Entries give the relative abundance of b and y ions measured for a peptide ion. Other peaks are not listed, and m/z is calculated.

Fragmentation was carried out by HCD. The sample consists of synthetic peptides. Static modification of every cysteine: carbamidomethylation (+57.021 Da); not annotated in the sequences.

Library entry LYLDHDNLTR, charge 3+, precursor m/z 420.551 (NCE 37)
175.1190 = 450 <y1>
276.1666 = 160 <y2>
277.1547 = 70 <b2>
378.1934 = 759 <y6(2+)>
389.2507 = 110 <y3>
435.7068 = 240 <y7(2+)>
436.2009 = 110 <b7(2+)>
492.2489 = 70 <y8(2+)>
492.7429 = 60 <b8(2+)>
503.2936 = 689 <y4>
573.7805 = 30 <y9(2+)>
618.3206 = 999 <y5>
755.3795 = 470 <y6>
870.4064 = 350 <y7>
871.3945 = 180 <b7>
983.4905 = 30 <y8>

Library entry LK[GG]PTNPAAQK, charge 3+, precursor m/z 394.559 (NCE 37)
147.1128 = 529 <y1>
257.6528 = 579 <y5(2+)>
275.1714 = 380 <y2>
346.2085 = 769 <y3>
356.2292 = 420 <b2>
417.2456 = 809 <y4>
514.2984 = 999 <y5>
554.3297 = 60 <b4>
668.3726 = 140 <b5>

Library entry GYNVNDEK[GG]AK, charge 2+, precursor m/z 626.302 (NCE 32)
147.1128 = 80 <y1>
218.1499 = 120 <y2>
221.0921 = 290 <b2>
335.1350 = 390 <b3>
434.2034 = 40 <b4>
459.2380 = 40 <y7(2+)>
460.2878 = 140 <y3>
516.2595 = 50 <y8(2+)>
589.3304 = 160 <y4>
704.3574 = 280 <y5>
818.4003 = 999 <y6>
917.4687 = 420 <y7>
1031.5116 = 350 <y8>

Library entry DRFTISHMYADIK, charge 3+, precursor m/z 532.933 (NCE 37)
147.1128 = 929 <y1>
260.1969 = 829 <y2>
375.2238 = 70 <y3>
429.2169 = 789 <b7(2+)>
446.2609 = 70 <y4>
494.7371 = 270 <b8(2+)>
520.2514 = 190 <b4>
576.2687 = 150 <b9(2+)>
609.3243 = 200 <y5>
611.7873 = 210 <b10(2+)>
633.3355 = 210 <b5>
669.3008 = 390 <b11(2+)>
720.3675 = 999 <b6>
740.3647 = 160 <y6>
857.4265 = 380 <b7>

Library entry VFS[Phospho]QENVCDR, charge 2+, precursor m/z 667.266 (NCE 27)
175.1190 = 260 <y1>
247.1441 = 450 <b2>
290.1459 = 130 <y2>
414.1425 = 150 <b3>
450.1765 = 859 <y3>
549.2449 = 350 <y4>
617.7316 = 450 <y9(2+)>
663.2879 = 999 <y5>
792.3305 = 819 <y6>
884.3550 = 70 <b7>
920.3890 = 330 <y7>
1087.3875 = 769 <y8>

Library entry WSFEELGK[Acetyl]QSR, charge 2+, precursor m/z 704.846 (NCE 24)
175.1190 = 60 <y1>
262.1510 = 150 <y2>
274.1186 = 230 <b2>
390.2096 = 200 <y3>
421.1870 = 40 <b3>
494.7565 = 20 <y8(2+)>
550.2296 = 130 <b4>
560.3151 = 140 <y4>
568.2908 = 310 <y9(2+)>
611.8068 = 40 <y10(2+)>
617.3365 = 999 <y5>
679.2722 = 120 <b5>
730.4206 = 500 <y6>
792.3563 = 120 <b6>
849.3777 = 30 <b7>
859.4632 = 470 <y7>
988.5058 = 400 <y8>
1019.4833 = 40 <b8>
1135.5742 = 519 <y9>
1147.5419 = 40 <b9>
1222.6062 = 290 <y10>
1234.5739 = 20 <b10>

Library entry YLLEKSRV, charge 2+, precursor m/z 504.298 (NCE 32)
118.0863 = 60 <y1>
274.1874 = 20 <y2>
277.1547 = 370 <b2>
309.6821 = 30 <y5(2+)>
361.2194 = 100 <y3>
366.2242 = 300 <y6(2+)>
390.2387 = 40 <b3>
422.7662 = 270 <y7(2+)>
445.7584 = 40 <b7(2+)>
489.3144 = 280 <y4>
519.2813 = 60 <b4>
618.3569 = 529 <y5>
731.4410 = 999 <y6>
844.5251 = 110 <y7>

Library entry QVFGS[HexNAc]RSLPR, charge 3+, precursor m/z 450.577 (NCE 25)
175.1190 = 20 <y1>
228.1343 = 60 <b2>
272.1717 = 20 <y2>
472.2878 = 20 <y4>
488.2645 = 90 <y7(2+)>
561.7988 = 999 <y8(2+)>
611.3329 = 100 <y9(2+)>

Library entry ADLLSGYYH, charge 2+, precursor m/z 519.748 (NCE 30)
156.0768 = 519 <y1>
187.0713 = 170 <b2>
300.1554 = 569 <b3>
319.1401 = 320 <y2>
370.1741 = 10 <y6(2+)>
413.2395 = 40 <b4>
482.2034 = 40 <y3>
500.2715 = 20 <b5>
539.2249 = 230 <y4>
626.2569 = 999 <y5>
739.3409 = 430 <y6>
852.4250 = 110 <y7>
967.4520 = 20 <y8>